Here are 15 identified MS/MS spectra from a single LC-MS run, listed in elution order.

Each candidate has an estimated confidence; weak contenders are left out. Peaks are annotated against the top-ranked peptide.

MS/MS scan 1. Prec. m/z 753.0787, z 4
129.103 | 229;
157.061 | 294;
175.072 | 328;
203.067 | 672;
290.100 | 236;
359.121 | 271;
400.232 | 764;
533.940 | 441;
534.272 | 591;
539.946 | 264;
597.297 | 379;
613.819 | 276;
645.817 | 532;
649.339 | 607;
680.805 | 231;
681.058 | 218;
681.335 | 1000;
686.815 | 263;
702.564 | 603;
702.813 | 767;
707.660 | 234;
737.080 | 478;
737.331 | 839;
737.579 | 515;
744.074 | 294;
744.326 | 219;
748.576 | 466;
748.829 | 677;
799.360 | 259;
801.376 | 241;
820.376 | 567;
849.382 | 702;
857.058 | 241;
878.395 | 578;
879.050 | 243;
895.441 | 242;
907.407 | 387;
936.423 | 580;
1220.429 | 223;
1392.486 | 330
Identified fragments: 175.072 a2; 203.067 b2; 290.100 b3; 359.121 b4-H2O; 400.232 y8++; 539.946 y16+++; 597.297 y18+++; 613.819 y13-CH4SO++; 645.817 y13++; 649.339 y14-CH4SO++; 680.805 y28++++; 681.058 y28++++ iso1; 681.335 y14++; 702.564 y29++++; 702.813 y29++++ iso1; 707.660 y21+++; 737.080 precursor-CH4SO++++; 737.331 precursor-CH4SO++++ iso1; 737.579 precursor-CH4SO++++ iso2; 748.576 precursor-H2O++++; 748.829 precursor-NH3++++; 801.376 y24+++; 820.376 y25+++; 849.382 y26+++; 878.395 y27+++; 895.441 y18++; 907.407 y28+++; 936.423 y29+++; 1220.429 b13; 1392.486 b15
Assignment: SDSSSSGGSHSEDGDQKAASAM(+15.99)DAVSRGPGR [0.90]
Modifications: oxidation on M22; Observed mass: 3008.286 Da

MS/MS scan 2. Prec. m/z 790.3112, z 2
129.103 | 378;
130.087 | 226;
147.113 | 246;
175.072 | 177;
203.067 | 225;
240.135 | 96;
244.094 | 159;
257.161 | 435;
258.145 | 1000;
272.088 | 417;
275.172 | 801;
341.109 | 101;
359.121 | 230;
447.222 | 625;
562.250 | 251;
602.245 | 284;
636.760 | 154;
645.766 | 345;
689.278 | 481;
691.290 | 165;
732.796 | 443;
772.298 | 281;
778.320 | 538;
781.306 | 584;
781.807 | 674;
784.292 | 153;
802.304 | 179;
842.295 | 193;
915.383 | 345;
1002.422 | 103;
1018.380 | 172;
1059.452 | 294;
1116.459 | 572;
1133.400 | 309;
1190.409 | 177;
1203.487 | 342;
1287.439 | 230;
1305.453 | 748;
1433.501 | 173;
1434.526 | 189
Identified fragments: 129.103 y1-H2O; 130.087 y1-NH3; 147.113 y1; 175.072 a2; 203.067 b2; 244.094 int(DQ); 257.161 y2-H2O; 258.145 y2-NH3; 272.088 b3-H2O; 275.172 y2; 359.121 b4-H2O; 447.222 y4; 562.250 y5; 602.245 y12++; 636.760 y13-H2O++; 645.766 y13++; 689.278 y14++; 691.290 y6; 732.796 y15++; 778.320 y7; 781.306 precursor-H2O++; 781.807 precursor-NH3++; 784.292 b9-H2O; 802.304 b9; 915.383 y8; 1002.422 y9; 1018.380 b11; 1059.452 y10; 1116.459 y11; 1133.400 b12; 1190.409 b13; 1203.487 y12; 1287.439 b14-H2O; 1305.453 b14; 1433.501 b15
Assignment: DSSSSGGSHSEDGDQK [0.99]
Modifications: none; Observed mass: 1578.608 Da

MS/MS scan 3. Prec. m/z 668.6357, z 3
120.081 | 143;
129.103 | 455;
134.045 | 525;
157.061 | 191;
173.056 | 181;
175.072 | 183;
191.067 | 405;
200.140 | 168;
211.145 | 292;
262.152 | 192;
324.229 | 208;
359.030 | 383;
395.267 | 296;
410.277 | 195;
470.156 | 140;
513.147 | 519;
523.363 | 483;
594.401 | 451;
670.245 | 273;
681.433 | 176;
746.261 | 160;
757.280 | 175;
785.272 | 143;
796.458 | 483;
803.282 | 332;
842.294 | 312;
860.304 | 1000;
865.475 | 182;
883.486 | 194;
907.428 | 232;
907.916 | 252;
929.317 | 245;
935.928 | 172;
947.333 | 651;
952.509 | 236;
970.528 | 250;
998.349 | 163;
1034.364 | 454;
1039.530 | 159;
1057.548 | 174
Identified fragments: 134.045 y1; 157.061 int(SS-H2O); 173.056 y2-H2O; 175.072 int(SS); 191.067 y2; 200.140 b2; 211.145 int(PL); 324.229 int(PLL); 395.267 int(APLL); 410.277 b4; 523.363 b5; 594.401 b6; 681.433 b7; 746.261 y7; 785.272 y8-H2O; 796.458 b8; 803.282 y8; 842.294 y9-H2O; 860.304 y9; 865.475 b9-H2O; 883.486 b9; 929.317 y10-H2O; 935.928 b20++; 947.333 y10; 952.509 b10-H2O; 970.528 b10; 1034.364 y11; 1057.548 b11
Assignment: KAPLLASDSSSSGGSHSEDGD [0.99]
Modifications: none; Observed mass: 2002.885 Da

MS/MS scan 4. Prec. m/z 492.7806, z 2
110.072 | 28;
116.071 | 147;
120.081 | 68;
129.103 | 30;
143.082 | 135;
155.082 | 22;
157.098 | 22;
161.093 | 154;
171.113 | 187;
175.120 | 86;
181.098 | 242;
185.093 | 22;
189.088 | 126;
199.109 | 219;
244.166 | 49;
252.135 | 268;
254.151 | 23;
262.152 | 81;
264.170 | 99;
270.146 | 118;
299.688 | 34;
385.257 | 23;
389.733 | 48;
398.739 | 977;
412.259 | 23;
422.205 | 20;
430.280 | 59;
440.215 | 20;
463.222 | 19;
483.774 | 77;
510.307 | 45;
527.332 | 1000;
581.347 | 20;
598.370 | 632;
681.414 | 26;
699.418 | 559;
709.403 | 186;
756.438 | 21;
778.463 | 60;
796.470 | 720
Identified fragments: 129.103 int(GV-CO); 155.082 int(PG); 157.098 int(GV); 161.093 a2; 171.113 int(TP-CO); 175.120 y1; 181.098 int(TP-H2O); 189.088 b2; 199.109 int(TP); 252.135 int(PTA-H2O); 254.151 int(PGV); 264.170 y5++; 270.146 int(PTA); 299.688 y6++; 389.733 y8-H2O++; 398.739 y8++; 430.280 y4; 440.215 b5-H2O; 483.774 precursor-H2O++; 510.307 y5-NH3; 527.332 y5; 581.347 y6-NH3; 598.370 y6; 681.414 y7-H2O; 699.418 y7; 778.463 y8-H2O; 796.470 y8
Assignment: STPTAPGVVR [0.99]
Modifications: none; Observed mass: 983.547 Da

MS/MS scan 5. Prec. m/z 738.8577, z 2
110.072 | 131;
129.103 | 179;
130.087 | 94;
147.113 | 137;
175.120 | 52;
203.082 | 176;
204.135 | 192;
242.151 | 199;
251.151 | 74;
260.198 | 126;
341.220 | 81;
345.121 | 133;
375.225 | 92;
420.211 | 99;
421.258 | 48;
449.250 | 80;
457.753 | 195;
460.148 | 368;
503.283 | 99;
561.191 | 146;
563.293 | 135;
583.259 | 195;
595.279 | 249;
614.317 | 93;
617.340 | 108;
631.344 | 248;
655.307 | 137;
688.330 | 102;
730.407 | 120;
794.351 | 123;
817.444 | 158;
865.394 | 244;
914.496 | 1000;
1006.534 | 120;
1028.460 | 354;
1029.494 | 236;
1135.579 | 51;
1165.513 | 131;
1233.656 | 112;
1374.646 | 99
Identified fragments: 110.072 immonium H; 129.103 y1-H2O; 130.087 y1-NH3; 147.113 y1; 204.135 y2; 420.211 y4; 421.258 a4; 449.250 b4; 583.259 y11++; 688.330 y13++; 794.351 y8; 865.394 y9; 1028.460 y10; 1165.513 y11
Assignment: TPLHYAATSDTDGK [0.99]
Modifications: none; Observed mass: 1475.701 Da

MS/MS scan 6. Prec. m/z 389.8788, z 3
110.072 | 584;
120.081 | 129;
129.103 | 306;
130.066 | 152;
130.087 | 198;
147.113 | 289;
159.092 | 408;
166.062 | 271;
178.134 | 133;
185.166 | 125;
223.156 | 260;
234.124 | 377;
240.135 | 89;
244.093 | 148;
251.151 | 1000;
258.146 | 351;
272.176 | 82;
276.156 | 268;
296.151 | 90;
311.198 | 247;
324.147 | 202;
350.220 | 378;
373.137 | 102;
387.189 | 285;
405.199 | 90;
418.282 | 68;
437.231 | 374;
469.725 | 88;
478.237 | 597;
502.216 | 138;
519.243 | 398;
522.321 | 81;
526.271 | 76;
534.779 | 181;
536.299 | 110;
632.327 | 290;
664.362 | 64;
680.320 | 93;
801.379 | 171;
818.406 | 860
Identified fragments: 110.072 immonium H; 129.103 y1-H2O; 130.087 y1-NH3; 147.113 y1; 159.092 immonium W; 185.166 a2; 223.156 int(LH-CO); 244.093 int(NE); 251.151 int(LH); 258.146 y2-H2O; 276.156 y2; 296.151 int(HW-CO); 324.147 int(HW); 350.220 b3; 373.137 int(NEE); 387.189 y3-H2O; 405.199 y3; 437.231 int(LHW); 469.725 y7-NH3++; 478.237 y7++; 502.216 y4-NH3; 519.243 y4; 526.271 y8-NH3++; 534.779 y8++; 536.299 b4; 632.327 y5; 801.379 y6-NH3; 818.406 y6
Assignment: VLHWLNEEK [0.99]
Modifications: none; Observed mass: 1166.615 Da

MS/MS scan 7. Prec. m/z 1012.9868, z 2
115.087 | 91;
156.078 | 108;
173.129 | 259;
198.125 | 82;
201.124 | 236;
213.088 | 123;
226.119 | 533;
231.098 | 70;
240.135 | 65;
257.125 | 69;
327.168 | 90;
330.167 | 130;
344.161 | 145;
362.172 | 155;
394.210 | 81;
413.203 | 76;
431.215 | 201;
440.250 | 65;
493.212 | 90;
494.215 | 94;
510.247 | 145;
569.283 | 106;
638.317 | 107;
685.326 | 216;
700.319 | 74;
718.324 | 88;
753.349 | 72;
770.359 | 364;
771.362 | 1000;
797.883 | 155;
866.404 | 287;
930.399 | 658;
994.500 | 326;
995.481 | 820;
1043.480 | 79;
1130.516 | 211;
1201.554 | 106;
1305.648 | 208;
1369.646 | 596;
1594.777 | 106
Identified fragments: 156.078 y1; 173.129 a2; 198.125 int(PQ-CO); 201.124 b2; 213.088 int(PD); 226.119 int(PQ); 231.098 int(ET); 240.135 int(PAA); 257.125 y2; 327.168 int(TPQ); 330.167 b3; 394.210 int(PQPA); 413.203 b4-H2O; 431.215 b4; 440.250 int(PAASL); 638.317 b6-H2O; 685.326 y13++; 718.324 y6; 797.883 y15++; 866.404 y8-CH4SO; 930.399 y8; 1043.480 y9; 1130.516 y10; 1201.554 y11; 1305.648 y13-CH4SO; 1369.646 y13
Assignment: SLETPQPAASLPDNTM(+15.99)VTH [0.99]
Modifications: oxidation on M16; Observed mass: 2023.959 Da

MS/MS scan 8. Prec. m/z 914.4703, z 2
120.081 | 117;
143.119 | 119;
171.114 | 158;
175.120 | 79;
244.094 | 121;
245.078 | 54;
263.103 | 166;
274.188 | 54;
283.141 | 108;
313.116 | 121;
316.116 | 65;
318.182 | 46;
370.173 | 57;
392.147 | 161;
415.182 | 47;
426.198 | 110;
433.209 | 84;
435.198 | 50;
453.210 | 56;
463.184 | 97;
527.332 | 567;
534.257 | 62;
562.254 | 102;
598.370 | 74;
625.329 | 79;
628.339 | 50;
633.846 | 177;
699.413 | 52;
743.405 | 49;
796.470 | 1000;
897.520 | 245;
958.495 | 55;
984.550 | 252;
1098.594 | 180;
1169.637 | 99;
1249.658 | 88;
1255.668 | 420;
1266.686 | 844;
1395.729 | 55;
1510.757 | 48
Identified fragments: 120.081 immonium F; 143.119 a2; 171.114 b2; 175.120 y1; 245.078 int(DE); 263.103 int(FD); 274.188 y2; 283.141 int(PAN); 318.182 b3; 370.173 int(PANS); 392.147 int(FDE); 433.209 b4; 527.332 y5; 534.257 a5; 562.254 b5; 598.370 y6; 625.329 y13-NH3++; 633.846 y13++; 699.413 y7; 796.470 y8; 897.520 y9; 984.550 y10; 1098.594 y11; 1169.637 y12; 1249.658 y13-NH3; 1266.686 y13; 1395.729 y14; 1510.757 y15
Assignment: AVFDEPANSTPTAPGVVR [0.99]
Modifications: none; Observed mass: 1826.926 Da

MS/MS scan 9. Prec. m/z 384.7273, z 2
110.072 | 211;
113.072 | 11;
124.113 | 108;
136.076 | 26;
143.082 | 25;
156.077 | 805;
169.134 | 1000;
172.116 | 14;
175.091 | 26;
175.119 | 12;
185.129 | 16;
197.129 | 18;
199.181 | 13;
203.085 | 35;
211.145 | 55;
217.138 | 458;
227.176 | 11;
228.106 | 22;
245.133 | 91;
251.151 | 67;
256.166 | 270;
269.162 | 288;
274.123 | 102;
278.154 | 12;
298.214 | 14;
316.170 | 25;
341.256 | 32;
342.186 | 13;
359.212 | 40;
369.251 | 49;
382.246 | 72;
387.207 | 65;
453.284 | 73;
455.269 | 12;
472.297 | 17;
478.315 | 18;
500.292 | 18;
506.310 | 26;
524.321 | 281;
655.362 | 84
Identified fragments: 110.072 immonium H; 143.082 int(AA); 156.077 y1; 175.091 int(MA-CO); 185.129 int(AL); 199.181 int(LL-CO); 203.085 int(MA); 217.138 a2; 227.176 int(LL); 245.133 b2; 251.151 y2-H2O; 256.166 int(AAL); 269.162 y2; 274.123 int(MAA); 298.214 int(ALL); 316.170 b3; 359.212 a4; 369.251 int(AALL); 382.246 y3; 387.207 b4; 453.284 y4; 472.297 a5; 500.292 b5; 524.321 y5; 655.362 y6
Assignment: LMAALLH [0.99]
Modifications: none; Observed mass: 767.440 Da

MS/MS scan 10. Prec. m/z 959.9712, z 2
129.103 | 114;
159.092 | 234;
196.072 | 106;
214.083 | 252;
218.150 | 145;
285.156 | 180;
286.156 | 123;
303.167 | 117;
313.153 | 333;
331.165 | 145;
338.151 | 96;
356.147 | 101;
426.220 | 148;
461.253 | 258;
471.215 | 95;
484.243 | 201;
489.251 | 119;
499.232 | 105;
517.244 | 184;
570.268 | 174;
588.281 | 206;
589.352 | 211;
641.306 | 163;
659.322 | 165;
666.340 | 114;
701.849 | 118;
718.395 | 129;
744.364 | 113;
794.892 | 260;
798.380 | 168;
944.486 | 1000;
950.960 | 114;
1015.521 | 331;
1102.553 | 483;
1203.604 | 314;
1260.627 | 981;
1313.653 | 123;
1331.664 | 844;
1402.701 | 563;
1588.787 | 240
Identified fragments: 129.103 y1-H2O; 159.092 immonium W; 214.083 b3-H2O; 218.150 y2; 286.156 int(VW); 303.167 a4; 313.153 b4-H2O; 331.165 b4; 356.147 int(PEE); 461.253 y4; 484.243 int(PEEK); 489.251 a5; 499.232 b5-H2O; 517.244 b5; 570.268 b6-H2O; 588.281 b6; 589.352 y5; 641.306 b7-H2O; 659.322 b7; 666.340 y13++; 701.849 y14++; 718.395 y6; 794.892 y15++; 944.486 y8; 950.960 precursor-H2O++; 1015.521 y9; 1102.553 y10; 1203.604 y11; 1260.627 y12; 1313.653 y13-H2O; 1331.664 y13; 1402.701 y14; 1588.787 y15
Assignment: GSSVWAAGTSAPEEKGWAK [0.99]
Modifications: none; Observed mass: 1917.928 Da

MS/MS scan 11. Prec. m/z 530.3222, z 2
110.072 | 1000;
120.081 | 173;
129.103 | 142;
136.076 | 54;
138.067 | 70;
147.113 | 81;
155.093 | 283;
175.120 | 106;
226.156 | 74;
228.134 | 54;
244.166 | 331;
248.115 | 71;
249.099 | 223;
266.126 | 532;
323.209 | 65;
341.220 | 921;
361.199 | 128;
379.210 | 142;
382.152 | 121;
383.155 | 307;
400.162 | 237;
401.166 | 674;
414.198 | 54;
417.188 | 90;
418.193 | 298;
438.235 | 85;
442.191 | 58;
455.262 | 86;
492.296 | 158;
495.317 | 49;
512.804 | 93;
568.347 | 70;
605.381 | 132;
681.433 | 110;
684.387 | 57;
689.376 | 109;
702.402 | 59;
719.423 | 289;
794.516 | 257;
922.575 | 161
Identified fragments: 110.072 immonium H; 129.103 y1-H2O; 147.113 y1; 226.156 y2-H2O; 228.134 y4++; 244.166 y2; 248.115 b2-H2O; 249.099 b2-NH3; 266.126 b2; 323.209 y3-H2O; 341.220 y3; 361.199 b3-H2O; 379.210 b3; 438.235 y4-NH3; 455.262 y4; 492.296 b4; 568.347 y5; 605.381 b5; 681.433 y6; 702.402 b6-NH3; 719.423 b6; 794.516 y7; 922.575 y8
Assignment: HQLLLNPPK [0.99]
Modifications: none; Observed mass: 1058.630 Da

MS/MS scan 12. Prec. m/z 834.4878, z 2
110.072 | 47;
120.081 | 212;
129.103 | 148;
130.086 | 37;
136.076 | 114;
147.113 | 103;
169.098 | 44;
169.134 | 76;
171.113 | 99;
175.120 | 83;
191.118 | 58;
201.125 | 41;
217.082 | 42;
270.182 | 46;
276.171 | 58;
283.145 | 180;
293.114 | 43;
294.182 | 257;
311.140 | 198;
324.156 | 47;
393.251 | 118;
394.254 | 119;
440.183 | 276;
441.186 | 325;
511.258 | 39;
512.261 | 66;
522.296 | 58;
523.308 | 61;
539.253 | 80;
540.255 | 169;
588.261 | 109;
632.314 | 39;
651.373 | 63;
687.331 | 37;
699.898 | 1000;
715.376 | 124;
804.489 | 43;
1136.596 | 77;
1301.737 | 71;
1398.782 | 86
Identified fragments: 129.103 y1-H2O; 130.086 y1-NH3; 147.113 y1; 171.113 b2; 270.182 b3; 294.182 int(VPP); 324.156 int(PPE); 651.373 y13++; 699.898 y14++; 804.489 y8; 1301.737 y13; 1398.782 y14
Assignment: VAVPPEATVAITTALSK [0.90]
Modifications: none; Observed mass: 1666.961 Da

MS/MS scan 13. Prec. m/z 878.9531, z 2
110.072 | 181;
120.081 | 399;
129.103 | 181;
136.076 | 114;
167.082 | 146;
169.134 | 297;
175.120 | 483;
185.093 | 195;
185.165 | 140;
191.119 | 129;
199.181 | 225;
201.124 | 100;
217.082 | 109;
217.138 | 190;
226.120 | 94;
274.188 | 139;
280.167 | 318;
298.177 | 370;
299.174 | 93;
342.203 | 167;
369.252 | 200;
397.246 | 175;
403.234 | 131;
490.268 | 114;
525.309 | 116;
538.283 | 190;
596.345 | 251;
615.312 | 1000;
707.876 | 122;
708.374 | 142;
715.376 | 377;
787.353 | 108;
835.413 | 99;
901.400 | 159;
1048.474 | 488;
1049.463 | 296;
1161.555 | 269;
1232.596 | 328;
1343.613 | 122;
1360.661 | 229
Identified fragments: 120.081 immonium F; 167.082 b2-H2O; 175.120 y1; 185.093 b2; 201.124 int(SL); 274.188 y2; 280.167 b3-H2O; 298.177 b3; 299.174 int(VQA); 369.252 a4; 397.246 b4; 403.234 y3; 525.309 b5; 596.345 b6; 615.312 y5; 787.353 y7; 901.400 y8; 1048.474 y9; 1161.555 y10; 1232.596 y11; 1343.613 y12-NH3; 1360.661 y12
Assignment: PSLVQAIFNGDPDEVR [0.99]
Modifications: none; Observed mass: 1755.892 Da

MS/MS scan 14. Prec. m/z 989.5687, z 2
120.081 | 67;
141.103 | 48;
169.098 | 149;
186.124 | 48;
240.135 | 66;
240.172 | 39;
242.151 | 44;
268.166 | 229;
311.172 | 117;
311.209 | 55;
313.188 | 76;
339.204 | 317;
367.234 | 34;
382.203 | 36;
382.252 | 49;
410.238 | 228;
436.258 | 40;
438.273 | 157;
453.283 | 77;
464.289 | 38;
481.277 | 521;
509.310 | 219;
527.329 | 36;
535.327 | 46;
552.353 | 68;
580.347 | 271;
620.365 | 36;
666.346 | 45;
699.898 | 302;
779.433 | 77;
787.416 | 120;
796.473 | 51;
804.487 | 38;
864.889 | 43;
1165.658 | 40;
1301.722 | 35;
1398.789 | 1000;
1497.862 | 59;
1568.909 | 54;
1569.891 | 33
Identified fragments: 141.103 int(AP-CO); 169.098 int(AP); 240.135 b3; 242.151 int(AVA); 268.166 int(PAV); 311.172 b4; 339.204 int(APAV); 367.234 int(VAVP); 410.238 b5; 438.273 int(PAVAV); 453.283 a6; 481.277 b6; 535.327 int(PAVAVP); 552.353 a7; 580.347 b7; 620.365 y6; 699.898 y14++; 804.487 y8; 1301.722 y13; 1398.789 y14; 1497.862 y15; 1568.909 y16
Assignment: AAPAVAVPPEATVAITTALSK [0.90]
Modifications: none; Observed mass: 1977.123 Da

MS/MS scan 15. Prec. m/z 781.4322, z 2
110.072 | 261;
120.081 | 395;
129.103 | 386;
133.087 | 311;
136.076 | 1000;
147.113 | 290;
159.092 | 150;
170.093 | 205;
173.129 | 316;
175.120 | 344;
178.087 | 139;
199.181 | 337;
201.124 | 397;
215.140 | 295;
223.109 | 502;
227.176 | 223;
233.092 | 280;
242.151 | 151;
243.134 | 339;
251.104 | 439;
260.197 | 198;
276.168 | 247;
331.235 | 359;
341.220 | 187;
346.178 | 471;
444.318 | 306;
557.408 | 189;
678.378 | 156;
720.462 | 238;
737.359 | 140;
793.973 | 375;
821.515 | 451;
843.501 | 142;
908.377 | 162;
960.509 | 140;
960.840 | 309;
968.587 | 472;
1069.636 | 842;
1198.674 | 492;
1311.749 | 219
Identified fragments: 120.081 immonium F; 129.103 y1-H2O; 136.076 immonium Y; 147.113 y1; 173.129 int(SL-CO); 199.181 int(LL-CO); 201.124 int(SL); 215.140 int(LE-CO); 223.109 a2; 227.176 int(LL); 233.092 b2-H2O; 243.134 int(LE); 251.104 b2; 260.197 y2; 331.235 y3; 346.178 b3-H2O; 444.318 y4; 557.408 y5; 720.462 y6; 821.515 y7; 968.587 y8; 1069.636 y9; 1198.674 y10; 1311.749 y11
Assignment: YSLETFTYLLALK [0.99]
Modifications: none; Observed mass: 1560.850 Da

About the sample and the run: The sample derives from Homo sapiens. Fragmented using HCD.